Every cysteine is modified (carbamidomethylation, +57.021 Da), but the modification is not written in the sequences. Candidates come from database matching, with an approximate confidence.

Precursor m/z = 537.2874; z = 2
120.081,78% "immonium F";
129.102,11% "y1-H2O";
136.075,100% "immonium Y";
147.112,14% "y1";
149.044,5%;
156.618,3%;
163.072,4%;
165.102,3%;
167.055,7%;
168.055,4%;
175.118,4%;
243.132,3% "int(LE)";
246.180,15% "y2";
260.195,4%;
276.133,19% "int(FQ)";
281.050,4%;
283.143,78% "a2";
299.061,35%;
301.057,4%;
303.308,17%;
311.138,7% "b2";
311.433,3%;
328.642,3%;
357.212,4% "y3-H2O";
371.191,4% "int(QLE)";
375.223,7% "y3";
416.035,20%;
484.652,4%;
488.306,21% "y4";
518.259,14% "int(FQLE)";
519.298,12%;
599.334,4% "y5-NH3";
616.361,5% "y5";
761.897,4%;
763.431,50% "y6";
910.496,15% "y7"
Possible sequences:
1. YFFQLEVK (99%)
Chemical formula: C54H76N10O13
Theoretical neutral mass: 1072.5593 Da
Explained intensity: 76%
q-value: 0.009
Order not fixed by the main ion series: none

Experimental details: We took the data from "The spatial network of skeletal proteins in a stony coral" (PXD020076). The sample was obtained from Stylophora pistillata. Experimental condition: material: skeleton (cleaned skeletal powder); treatment: BS3 cross-linking; extract: EDTA-soluble skeletal organic matrix. The proteins were cleaved with trypsin. Instrument for these spectra: Q Exactive HF.